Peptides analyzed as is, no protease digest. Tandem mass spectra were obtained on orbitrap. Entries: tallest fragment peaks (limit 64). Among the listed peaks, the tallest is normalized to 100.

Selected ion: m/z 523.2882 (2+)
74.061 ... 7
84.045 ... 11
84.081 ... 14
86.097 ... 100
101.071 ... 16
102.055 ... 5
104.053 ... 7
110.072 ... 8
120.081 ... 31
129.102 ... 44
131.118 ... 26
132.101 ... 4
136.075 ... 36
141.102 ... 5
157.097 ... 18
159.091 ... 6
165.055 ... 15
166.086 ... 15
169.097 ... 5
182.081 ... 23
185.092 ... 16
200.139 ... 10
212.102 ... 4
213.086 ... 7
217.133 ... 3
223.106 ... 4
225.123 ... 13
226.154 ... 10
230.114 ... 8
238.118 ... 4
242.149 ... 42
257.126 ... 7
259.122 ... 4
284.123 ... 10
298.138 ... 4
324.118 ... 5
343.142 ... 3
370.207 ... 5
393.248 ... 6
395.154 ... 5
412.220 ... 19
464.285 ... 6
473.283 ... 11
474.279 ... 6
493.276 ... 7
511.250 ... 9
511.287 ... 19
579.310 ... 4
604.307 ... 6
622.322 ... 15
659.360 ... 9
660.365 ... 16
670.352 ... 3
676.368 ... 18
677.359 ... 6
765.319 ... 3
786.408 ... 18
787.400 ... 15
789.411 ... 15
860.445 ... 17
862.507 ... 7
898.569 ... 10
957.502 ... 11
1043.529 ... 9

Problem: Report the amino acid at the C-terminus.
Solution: F (phenylalanine).

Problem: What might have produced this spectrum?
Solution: {"LQQPDAKVF": "confident"}

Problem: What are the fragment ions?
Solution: {"Imm-Q-NH3": 84.045, "Imm-K-NH3": 84.081, "Imm-L/I": 86.097, "Imm-Q": 101.071, "Imm-F": 120.081, "y1": 166.086, "b2-NH3": 225.123, "b2": 242.149, "PDA internal": 284.123, "b3": 370.207, "y3": 393.248, "PDAK internal": 412.220, "y4": 464.285, "PDAKV internal": 511.287, "y5": 579.310, "y6": 676.368, "y7-H2O": 786.408, "y7-NH3": 787.400}

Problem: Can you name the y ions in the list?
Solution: y1, y3, y4, y5 and y6.